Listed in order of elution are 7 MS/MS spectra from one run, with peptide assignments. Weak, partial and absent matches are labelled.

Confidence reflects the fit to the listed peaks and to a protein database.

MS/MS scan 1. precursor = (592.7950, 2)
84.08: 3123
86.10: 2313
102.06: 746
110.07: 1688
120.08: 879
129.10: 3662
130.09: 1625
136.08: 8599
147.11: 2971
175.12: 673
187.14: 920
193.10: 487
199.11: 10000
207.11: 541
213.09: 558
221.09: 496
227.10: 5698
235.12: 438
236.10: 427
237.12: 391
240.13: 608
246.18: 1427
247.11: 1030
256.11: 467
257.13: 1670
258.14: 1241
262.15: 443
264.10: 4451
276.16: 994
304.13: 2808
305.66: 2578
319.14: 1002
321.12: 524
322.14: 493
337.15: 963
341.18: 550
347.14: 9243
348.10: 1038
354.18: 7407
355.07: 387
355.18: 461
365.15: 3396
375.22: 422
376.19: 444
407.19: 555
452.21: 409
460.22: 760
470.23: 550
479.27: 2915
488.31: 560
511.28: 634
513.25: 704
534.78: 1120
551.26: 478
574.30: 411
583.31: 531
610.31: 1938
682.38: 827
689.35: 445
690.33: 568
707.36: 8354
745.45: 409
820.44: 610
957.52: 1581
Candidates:
1) [+43.0058]-GYTLPPHNSR (probable)
Ions assigned:
84.08: 3123 ?
86.10: 2313 Imm-L/I
102.06: 746 ?
110.07: 1688 Imm-H
120.08: 879 ?
129.10: 3662 ?
130.09: 1625 ?
136.08: 8599 Imm-Y
147.11: 2971 ?
175.12: 673 y1
187.14: 920 ?
193.10: 487 ?
199.11: 10000 ?
207.11: 541 ?
213.09: 558 ?
221.09: 496 ?
227.10: 5698 ?
235.12: 438 internal PH
236.10: 427 a2
237.12: 391 ?
240.13: 608 ?
246.18: 1427 ?
247.11: 1030 ?
256.11: 467 ?
257.13: 1670 ?
258.14: 1241 ?
262.15: 443 y2
264.10: 4451 b2
276.16: 994 ?
304.13: 2808 ?
305.66: 2578 y5^2
319.14: 1002 ?
321.12: 524 ?
322.14: 493 ?
337.15: 963 a3
341.18: 550 ?
347.14: 9243 b3-18
348.10: 1038 ?
354.18: 7407 y6^2
355.07: 387 ?
355.18: 461 ?
365.15: 3396 b3
375.22: 422 ?
376.19: 444 y3
407.19: 555 ?
452.21: 409 ?
460.22: 760 b4-18
470.23: 550 ?
479.27: 2915 ?
488.31: 560 ?
511.28: 634 ?
513.25: 704 y4
534.78: 1120 ?
551.26: 478 ?
574.30: 411 ?
583.31: 531 ?
610.31: 1938 y5
682.38: 827 ?
689.35: 445 y6-18
690.33: 568 y6-17
707.36: 8354 y6
745.45: 409 ?
820.44: 610 y7
957.52: 1581 ?

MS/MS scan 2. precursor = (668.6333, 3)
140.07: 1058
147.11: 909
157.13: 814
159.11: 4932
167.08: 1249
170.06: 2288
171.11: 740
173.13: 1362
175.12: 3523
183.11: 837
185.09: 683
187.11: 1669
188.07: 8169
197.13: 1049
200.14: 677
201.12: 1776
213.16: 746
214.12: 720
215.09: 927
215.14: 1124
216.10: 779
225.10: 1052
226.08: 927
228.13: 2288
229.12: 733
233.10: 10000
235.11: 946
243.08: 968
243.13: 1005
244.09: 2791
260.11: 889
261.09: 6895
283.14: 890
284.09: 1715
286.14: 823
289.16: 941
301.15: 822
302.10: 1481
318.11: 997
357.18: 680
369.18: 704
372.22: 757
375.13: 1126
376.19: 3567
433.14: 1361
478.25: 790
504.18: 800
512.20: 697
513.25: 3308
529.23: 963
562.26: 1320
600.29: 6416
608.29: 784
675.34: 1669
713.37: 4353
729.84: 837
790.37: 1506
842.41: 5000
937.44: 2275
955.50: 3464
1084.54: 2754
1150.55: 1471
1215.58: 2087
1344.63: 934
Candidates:
1) MEGDLNEMEIQ[+0.9840]LSHSNR (secure)
Ions assigned:
140.07: 1058 ?
147.11: 909 ?
157.13: 814 ?
159.11: 4932 ?
167.08: 1249 ?
170.06: 2288 ?
171.11: 740 ?
173.13: 1362 internal LS-28
175.12: 3523 y1
183.11: 837 internal LS-18
185.09: 683 ?
187.11: 1669 ?
188.07: 8169 ?
197.13: 1049 ?
200.14: 677 internal LN-28
201.12: 1776 internal LS
213.16: 746 ?
214.12: 720 ?
215.09: 927 ?
215.14: 1124 internal EI-28
216.10: 779 internal NE-28
225.10: 1052 internal SH
226.08: 927 internal NE-18
228.13: 2288 internal LN
229.12: 733 internal DL
233.10: 10000 a2
235.11: 946 ?
243.08: 968 b2-18
243.13: 1005 internal EI
244.09: 2791 internal NE
260.11: 889 ?
261.09: 6895 b2
283.14: 890 ?
284.09: 1715 internal EGD-18
286.14: 823 internal GDL
289.16: 941 y2
301.15: 822 ?
302.10: 1481 internal EGD
318.11: 997 b3
357.18: 680 internal LNE
369.18: 704 ?
372.22: 757 ?
375.13: 1126 internal NEM
376.19: 3567 y3
433.14: 1361 b4
478.25: 790 y8^2
504.18: 800 internal NEME
512.20: 697 ?
513.25: 3308 y4
529.23: 963 ?
562.26: 1320 ?
600.29: 6416 y5
608.29: 784 y10^2
675.34: 1669 ?
713.37: 4353 y6
729.84: 837 y12^2
790.37: 1506 ?
842.41: 5000 y7
937.44: 2275 ?
955.50: 3464 y8
1084.54: 2754 y9
1150.55: 1471 ?
1215.58: 2087 y10
1344.63: 934 y11

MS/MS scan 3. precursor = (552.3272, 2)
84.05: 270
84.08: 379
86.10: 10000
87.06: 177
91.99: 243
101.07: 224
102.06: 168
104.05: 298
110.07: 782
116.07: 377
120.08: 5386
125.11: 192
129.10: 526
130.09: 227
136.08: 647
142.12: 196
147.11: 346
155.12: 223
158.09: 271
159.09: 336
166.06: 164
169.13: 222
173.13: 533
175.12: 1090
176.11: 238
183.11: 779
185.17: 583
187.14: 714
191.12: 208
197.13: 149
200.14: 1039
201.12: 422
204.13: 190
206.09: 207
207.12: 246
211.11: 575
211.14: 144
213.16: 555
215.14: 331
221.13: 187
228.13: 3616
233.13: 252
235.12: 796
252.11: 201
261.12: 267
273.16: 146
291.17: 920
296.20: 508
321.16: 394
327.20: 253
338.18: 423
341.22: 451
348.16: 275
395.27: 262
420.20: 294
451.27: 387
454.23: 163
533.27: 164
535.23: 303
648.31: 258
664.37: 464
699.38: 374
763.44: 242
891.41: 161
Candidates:
1) INLVIPYSGK (uncertain)
2) INIVIPYSGK (uncertain)
Ions assigned (best match):
84.05: 270 ?
84.08: 379 Imm-K-17
86.10: 10000 Imm-L/I
87.06: 177 Imm-N
91.99: 243 ?
101.07: 224 ?
102.06: 168 ?
104.05: 298 ?
110.07: 782 ?
116.07: 377 ?
120.08: 5386 ?
125.11: 192 ?
129.10: 526 y1-18
130.09: 227 y1-17
136.08: 647 Imm-Y
142.12: 196 ?
147.11: 346 y1
155.12: 223 ?
158.09: 271 ?
159.09: 336 ?
166.06: 164 ?
169.13: 222 ?
173.13: 533 ?
175.12: 1090 ?
176.11: 238 ?
183.11: 779 ?
185.17: 583 internal LV-28
187.14: 714 ?
191.12: 208 ?
197.13: 149 ?
200.14: 1039 a2
201.12: 422 ?
204.13: 190 y2
206.09: 207 ?
207.12: 246 ?
211.11: 575 b2-17
211.14: 144 internal IP
213.16: 555 internal LV
215.14: 331 ?
221.13: 187 ?
228.13: 3616 b2
233.13: 252 internal PY-28
235.12: 796 ?
252.11: 201 ?
261.12: 267 internal PY
273.16: 146 y3-18
291.17: 920 y3
296.20: 508 ?
321.16: 394 ?
327.20: 253 internal NLV
338.18: 423 ?
341.22: 451 b3
348.16: 275 internal PYS
395.27: 262 ?
420.20: 294 ?
451.27: 387 ?
454.23: 163 y4
533.27: 164 y5-18
535.23: 303 ?
648.31: 258 ?
664.37: 464 y6
699.38: 374 ?
763.44: 242 y7
891.41: 161 ?

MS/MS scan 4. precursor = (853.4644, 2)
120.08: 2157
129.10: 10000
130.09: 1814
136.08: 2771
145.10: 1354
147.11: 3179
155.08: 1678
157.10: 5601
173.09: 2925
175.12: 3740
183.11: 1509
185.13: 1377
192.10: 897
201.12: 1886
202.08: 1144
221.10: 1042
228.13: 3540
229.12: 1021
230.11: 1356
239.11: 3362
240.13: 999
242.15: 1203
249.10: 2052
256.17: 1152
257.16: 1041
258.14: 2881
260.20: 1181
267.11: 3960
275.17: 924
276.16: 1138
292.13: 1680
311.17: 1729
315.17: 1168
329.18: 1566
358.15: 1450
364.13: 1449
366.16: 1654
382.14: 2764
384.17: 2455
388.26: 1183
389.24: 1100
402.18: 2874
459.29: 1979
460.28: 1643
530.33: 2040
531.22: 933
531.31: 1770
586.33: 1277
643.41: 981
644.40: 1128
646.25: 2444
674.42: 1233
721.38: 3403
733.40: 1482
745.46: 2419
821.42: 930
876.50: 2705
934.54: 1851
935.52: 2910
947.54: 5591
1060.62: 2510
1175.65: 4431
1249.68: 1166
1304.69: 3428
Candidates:
1) GVATQSN[+0.9840]IYQIAALQK (uncertain)
2) GVATQSNIYQ[+0.9840]IAALQK (outside chance)
Ions assigned (best match):
120.08: 2157 ?
129.10: 10000 a2
130.09: 1814 y1-17
136.08: 2771 Imm-Y
145.10: 1354 ?
147.11: 3179 y1
155.08: 1678 ?
157.10: 5601 b2
173.09: 2925 ?
175.12: 3740 ?
183.11: 1509 ?
185.13: 1377 ?
192.10: 897 ?
201.12: 1886 ?
202.08: 1144 ?
221.10: 1042 ?
228.13: 3540 b3
229.12: 1021 ?
230.11: 1356 ?
239.11: 3362 ?
240.13: 999 ?
242.15: 1203 ?
249.10: 2052 ?
256.17: 1152 internal IAA
257.16: 1041 y2-18
258.14: 2881 y2-17
260.20: 1181 ?
267.11: 3960 ?
275.17: 924 y2
276.16: 1138 ?
292.13: 1680 ?
311.17: 1729 b4-18
315.17: 1168 ?
329.18: 1566 b4
358.15: 1450 ?
364.13: 1449 ?
366.16: 1654 ?
382.14: 2764 ?
384.17: 2455 ?
388.26: 1183 y3
389.24: 1100 ?
402.18: 2874 ?
459.29: 1979 y4
460.28: 1643 ?
530.33: 2040 y5
531.22: 933 ?
531.31: 1770 ?
586.33: 1277 ?
643.41: 981 y6
644.40: 1128 ?
646.25: 2444 ?
674.42: 1233 ?
721.38: 3403 ?
733.40: 1482 ?
745.46: 2419 ?
821.42: 930 ?
876.50: 2705 ?
934.54: 1851 y8
935.52: 2910 ?
947.54: 5591 ?
1060.62: 2510 ?
1175.65: 4431 ?
1249.68: 1166 y11
1304.69: 3428 ?

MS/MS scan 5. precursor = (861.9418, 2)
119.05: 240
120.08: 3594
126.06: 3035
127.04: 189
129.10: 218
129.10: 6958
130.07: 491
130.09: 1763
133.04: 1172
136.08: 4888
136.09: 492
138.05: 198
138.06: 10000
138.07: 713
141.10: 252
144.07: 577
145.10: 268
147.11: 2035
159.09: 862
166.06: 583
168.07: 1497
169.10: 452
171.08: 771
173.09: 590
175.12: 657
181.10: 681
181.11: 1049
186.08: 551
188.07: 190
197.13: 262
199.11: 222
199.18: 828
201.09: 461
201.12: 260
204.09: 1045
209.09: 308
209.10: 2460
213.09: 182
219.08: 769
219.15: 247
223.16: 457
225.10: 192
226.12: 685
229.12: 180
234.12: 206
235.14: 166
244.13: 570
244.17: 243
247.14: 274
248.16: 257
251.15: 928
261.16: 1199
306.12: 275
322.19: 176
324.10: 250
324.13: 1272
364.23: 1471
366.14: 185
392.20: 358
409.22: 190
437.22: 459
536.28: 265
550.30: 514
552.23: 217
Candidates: no reliable match

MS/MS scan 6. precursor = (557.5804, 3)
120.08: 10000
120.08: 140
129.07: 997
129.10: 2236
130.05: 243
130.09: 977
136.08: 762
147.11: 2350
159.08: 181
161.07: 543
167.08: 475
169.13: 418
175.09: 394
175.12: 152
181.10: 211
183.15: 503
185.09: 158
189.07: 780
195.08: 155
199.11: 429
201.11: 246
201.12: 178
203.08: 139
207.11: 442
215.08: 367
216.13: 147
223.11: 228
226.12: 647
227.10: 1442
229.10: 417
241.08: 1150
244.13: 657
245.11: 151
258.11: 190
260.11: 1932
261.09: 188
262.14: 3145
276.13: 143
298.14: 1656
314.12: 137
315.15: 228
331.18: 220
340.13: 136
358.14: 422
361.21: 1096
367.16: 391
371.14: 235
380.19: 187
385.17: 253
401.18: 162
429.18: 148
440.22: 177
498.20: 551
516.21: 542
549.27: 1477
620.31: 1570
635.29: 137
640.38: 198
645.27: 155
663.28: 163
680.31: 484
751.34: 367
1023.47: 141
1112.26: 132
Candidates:
1) MPQ[+0.9840]ASFQEMAGMVDK (secure)
Ions assigned:
120.08: 10000 Imm-F
120.08: 140 ?
129.07: 997 internal AG
129.10: 2236 y1-18
130.05: 243 ?
130.09: 977 y1-17
136.08: 762 ?
147.11: 2350 y1
159.08: 181 internal AS
161.07: 543 internal GM-28
167.08: 475 ?
169.13: 418 ?
175.09: 394 internal MA-28
175.12: 152 ?
181.10: 211 ?
183.15: 503 ?
185.09: 158 ?
189.07: 780 internal GM
195.08: 155 ?
199.11: 429 internal PQ[+0.9840]-28
201.11: 246 a2
201.12: 178 ?
203.08: 139 internal MA
207.11: 442 ?
215.08: 367 ?
216.13: 147 ?
223.11: 228 ?
226.12: 647 ?
227.10: 1442 internal PQ[+0.9840]
229.10: 417 b2
241.08: 1150 ?
244.13: 657 y2-18
245.11: 151 y2-17
258.11: 190 internal QE
260.11: 1932 internal MAG
261.09: 188 internal EM
262.14: 3145 y2
276.13: 143 internal FQ
298.14: 1656 internal PQ[+0.9840]A
314.12: 137 ?
315.15: 228 ?
331.18: 220 ?
340.13: 136 b3-18
358.14: 422 b3
361.21: 1096 y3
367.16: 391 ?
371.14: 235 ?
380.19: 187 ?
385.17: 253 internal PQ[+0.9840]AS
401.18: 162 a4
429.18: 148 b4
440.22: 177 ?
498.20: 551 b5-18
516.21: 542 b5
549.27: 1477 y5
620.31: 1570 y6
635.29: 137 a6
640.38: 198 ?
645.27: 155 b6-18
663.28: 163 b6
680.31: 484 ?
751.34: 367 y7
1023.47: 141 ?
1112.26: 132 ?

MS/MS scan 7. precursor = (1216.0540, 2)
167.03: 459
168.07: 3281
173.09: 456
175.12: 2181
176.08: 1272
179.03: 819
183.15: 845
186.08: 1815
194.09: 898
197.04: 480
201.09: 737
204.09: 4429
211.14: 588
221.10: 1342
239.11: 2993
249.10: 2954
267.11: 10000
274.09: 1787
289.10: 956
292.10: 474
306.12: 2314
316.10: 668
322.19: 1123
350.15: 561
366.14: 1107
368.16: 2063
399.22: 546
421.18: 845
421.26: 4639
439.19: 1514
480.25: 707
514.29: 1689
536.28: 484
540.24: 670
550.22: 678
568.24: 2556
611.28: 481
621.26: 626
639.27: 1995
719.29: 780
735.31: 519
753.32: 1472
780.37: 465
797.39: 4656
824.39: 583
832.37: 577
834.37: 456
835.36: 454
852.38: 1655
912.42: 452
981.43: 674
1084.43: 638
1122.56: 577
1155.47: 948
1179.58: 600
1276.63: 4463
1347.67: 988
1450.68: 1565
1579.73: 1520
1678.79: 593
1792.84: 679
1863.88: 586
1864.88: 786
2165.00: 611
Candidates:
1) HETAEANVECAPGPLDNFDVFR (secure)
Ions assigned:
167.03: 459 ?
168.07: 3281 ?
173.09: 456 internal TA
175.12: 2181 y1
176.08: 1272 ?
179.03: 819 ?
183.15: 845 internal PL-28
186.08: 1815 ?
194.09: 898 ?
197.04: 480 ?
201.09: 737 internal AE
204.09: 4429 ?
211.14: 588 internal PL
221.10: 1342 ?
239.11: 2993 a2
249.10: 2954 b2-18
267.11: 10000 b2
274.09: 1787 ?
289.10: 956 ?
292.10: 474 ?
306.12: 2314 ?
316.10: 668 ?
322.19: 1123 y2
350.15: 561 b3-18
366.14: 1107 ?
368.16: 2063 b3
399.22: 546 ?
421.18: 845 b4-18
421.26: 4639 y3
439.19: 1514 b4
480.25: 707 internal PGPLD
514.29: 1689 ?
536.28: 484 y4
540.24: 670 a5
550.22: 678 b5-18
568.24: 2556 b5
611.28: 481 a6
621.26: 626 b6-18
639.27: 1995 b6
719.29: 780 ?
735.31: 519 b7-18
753.32: 1472 b7
780.37: 465 y6-17
797.39: 4656 y6
824.39: 583 a8
832.37: 577 ?
834.37: 456 b8-18
835.36: 454 b8-17
852.38: 1655 b8
912.42: 452 y7
981.43: 674 b9
1084.43: 638 b10
1122.56: 577 y9
1155.47: 948 b11
1179.58: 600 y10
1276.63: 4463 y11
1347.67: 988 y12
1450.68: 1565 y13
1579.73: 1520 y14
1678.79: 593 y15
1792.84: 679 y16
1863.88: 586 y17
1864.88: 786 y17 iso1
2165.00: 611 y20

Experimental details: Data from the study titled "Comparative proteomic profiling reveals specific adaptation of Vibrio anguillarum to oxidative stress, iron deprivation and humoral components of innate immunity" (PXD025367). The protease here was trypsin. Instrument: Q Exactive; fragmentation: HCD.